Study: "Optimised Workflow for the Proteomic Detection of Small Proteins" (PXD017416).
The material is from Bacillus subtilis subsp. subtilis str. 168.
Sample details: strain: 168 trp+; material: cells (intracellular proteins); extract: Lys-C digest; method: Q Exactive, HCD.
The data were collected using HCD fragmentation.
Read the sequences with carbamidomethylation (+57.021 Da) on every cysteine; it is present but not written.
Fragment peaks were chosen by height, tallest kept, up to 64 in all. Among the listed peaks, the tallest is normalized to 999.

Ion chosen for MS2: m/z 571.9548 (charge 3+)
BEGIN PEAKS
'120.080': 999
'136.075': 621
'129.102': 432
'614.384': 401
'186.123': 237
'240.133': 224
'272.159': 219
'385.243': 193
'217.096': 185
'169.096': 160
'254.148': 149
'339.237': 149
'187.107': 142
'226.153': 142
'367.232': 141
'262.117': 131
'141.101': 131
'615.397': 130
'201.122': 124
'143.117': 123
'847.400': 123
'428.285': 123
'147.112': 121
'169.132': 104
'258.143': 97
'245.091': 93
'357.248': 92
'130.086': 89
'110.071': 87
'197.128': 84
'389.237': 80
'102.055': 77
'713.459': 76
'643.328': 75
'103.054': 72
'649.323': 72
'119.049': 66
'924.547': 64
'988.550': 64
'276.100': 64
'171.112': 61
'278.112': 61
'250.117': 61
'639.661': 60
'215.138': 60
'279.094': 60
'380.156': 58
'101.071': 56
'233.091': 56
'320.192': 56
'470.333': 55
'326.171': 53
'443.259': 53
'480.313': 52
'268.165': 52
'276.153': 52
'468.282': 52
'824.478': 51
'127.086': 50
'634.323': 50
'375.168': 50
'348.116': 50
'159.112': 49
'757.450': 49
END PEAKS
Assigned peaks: y1 +K at 147.112 | y2 +E at 276.153 | y3 +I at 389.237 | y5 +PK at 614.384 | y8 +M[Oxidation]QV at 988.550 | b2 +FN at 262.117 | y1-H2O at 129.102 | y1-NH3 at 130.086 | y2-H2O at 258.143 | y7-NH3 at 824.478 | y8-CH4SO at 924.547 | b2-NH3 at 245.091 | internal-PKI at 339.237 | internal-VM[Oxidation]Q at 375.168 | internal-PKIE at 468.282 | imm(Q) at 101.071 | imm(E) at 102.055 | imm(F) at 120.080 | imm(Y) at 136.075
Top candidate: FNYDSVM[Oxidation]QVPKIEK, probability 99%
Modifications: oxidation on M7; Theoretical neutral mass: 1712.8444 Da; From protein: Large ribosomal subunit protein uL5 (rplE, P12877); Location: 20-33; Organism: Bacillus subtilis; Precursor neutral mass: 1712.843 Da